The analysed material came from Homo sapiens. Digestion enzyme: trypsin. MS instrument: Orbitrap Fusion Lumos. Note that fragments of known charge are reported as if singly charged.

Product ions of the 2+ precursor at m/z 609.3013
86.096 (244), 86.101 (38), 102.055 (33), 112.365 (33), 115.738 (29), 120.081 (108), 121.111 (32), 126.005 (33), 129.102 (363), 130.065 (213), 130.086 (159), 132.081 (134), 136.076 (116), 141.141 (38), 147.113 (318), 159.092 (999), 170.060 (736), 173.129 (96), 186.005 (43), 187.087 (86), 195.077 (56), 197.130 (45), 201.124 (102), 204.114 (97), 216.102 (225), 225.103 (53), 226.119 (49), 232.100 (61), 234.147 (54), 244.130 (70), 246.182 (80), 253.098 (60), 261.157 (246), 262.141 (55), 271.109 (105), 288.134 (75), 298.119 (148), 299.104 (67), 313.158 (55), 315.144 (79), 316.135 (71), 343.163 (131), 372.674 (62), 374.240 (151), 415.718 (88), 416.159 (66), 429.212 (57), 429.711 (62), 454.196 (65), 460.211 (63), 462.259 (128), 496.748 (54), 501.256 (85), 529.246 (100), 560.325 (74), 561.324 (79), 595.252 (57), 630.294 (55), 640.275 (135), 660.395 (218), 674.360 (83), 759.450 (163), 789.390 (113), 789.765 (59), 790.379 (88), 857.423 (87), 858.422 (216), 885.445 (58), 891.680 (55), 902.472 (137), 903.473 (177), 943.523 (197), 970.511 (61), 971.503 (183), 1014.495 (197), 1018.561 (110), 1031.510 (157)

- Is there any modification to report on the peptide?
  Yes. Modification list: deamidation on Q2.

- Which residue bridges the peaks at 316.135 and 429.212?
  The gap comes to 113.077. The residue that fits is leucine or isoleucine (L/I), residue mass 113.084.

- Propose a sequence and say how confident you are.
  WQ(+0.98)LDNWLNK
ID confidence: high
Other possibilities: -

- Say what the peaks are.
  147.113 (y1 +K); 261.157 (y2 +N); 374.240 (y3 +L); 560.325 (y4 +W); 674.360 (y5 +N); 789.390 (y6 +D); 902.472 (y7 +L); 1031.510 (y8 +Q(+0.98)); 316.135 (b2 +WQ(+0.98)); 429.212 (b3 +L); 129.102 (y1-H2O); 130.086 (y1-NH3); 244.130 (y2-NH3); 885.445 (y7-NH3); 1014.495 (y8-NH3); 298.119 (b2-H2O); 299.104 (b2-NH3); 640.275 (b5-H2O); 288.134 (a2); 343.163 (int. LDN); 416.159 (int. DNW); 86.096 (imm(L/I)); 159.092 (imm(W))

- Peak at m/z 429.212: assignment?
  Identity of m/z 429.212: b3 - the first 3 residues (WQL), charge 1+.

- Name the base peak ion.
  m/z 159.092 = imm(W); the immonium ion of tryptophan.

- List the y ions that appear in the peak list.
  y1, y2, y3, y4, y5, y6, y7 and y8.